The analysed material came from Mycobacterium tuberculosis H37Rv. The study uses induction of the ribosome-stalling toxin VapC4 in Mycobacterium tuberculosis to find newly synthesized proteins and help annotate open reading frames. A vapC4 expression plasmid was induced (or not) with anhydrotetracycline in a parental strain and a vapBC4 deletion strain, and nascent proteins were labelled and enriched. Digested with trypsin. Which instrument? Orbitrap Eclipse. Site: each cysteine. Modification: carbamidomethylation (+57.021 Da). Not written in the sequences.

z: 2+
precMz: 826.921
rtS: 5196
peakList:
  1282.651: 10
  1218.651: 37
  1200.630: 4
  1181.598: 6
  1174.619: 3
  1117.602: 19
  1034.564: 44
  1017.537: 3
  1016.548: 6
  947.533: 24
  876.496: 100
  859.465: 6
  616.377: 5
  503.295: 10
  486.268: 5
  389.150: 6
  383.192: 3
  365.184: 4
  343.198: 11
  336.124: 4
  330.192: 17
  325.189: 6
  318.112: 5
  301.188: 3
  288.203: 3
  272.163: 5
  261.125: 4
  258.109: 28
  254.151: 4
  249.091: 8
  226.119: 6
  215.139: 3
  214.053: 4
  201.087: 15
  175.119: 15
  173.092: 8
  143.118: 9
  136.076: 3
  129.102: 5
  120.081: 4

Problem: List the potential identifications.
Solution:
1. AEGITM(+15.99)SAPYLSQLR: 0.99

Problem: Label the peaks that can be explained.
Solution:
ion	m/z
immonium Y	136.076
a2	173.092
y1	175.119
b2	201.087
IT internal	215.139
TM(+15.99) internal	249.091
GIT-H2O internal	254.151
b3	258.109
PY internal	261.125
GIT internal	272.163
y2	288.203
TM(+15.99)S-H2O internal	318.112
TM(+15.99)S internal	336.124
y4-NH3	486.268
y4	503.295
y5	616.377
y7-NH3	859.465
y7	876.496
y8	947.533
y9-H2O	1016.548
y9-NH3	1017.537
y9	1034.564
y10-CH4SO	1117.602
y10	1181.598
y11-CH4SO	1218.651
y11	1282.651

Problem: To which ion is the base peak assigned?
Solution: m/z 876.496 represents y7, namely the last 7 residues (PYLSQLR), charge 1+.

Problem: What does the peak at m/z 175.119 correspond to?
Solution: m/z 175.119: y1, the last residue (R), charge 1+.

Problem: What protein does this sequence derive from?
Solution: Nucleoid-associated protein EspR (espR, P9WJB7), residues 35 to 49.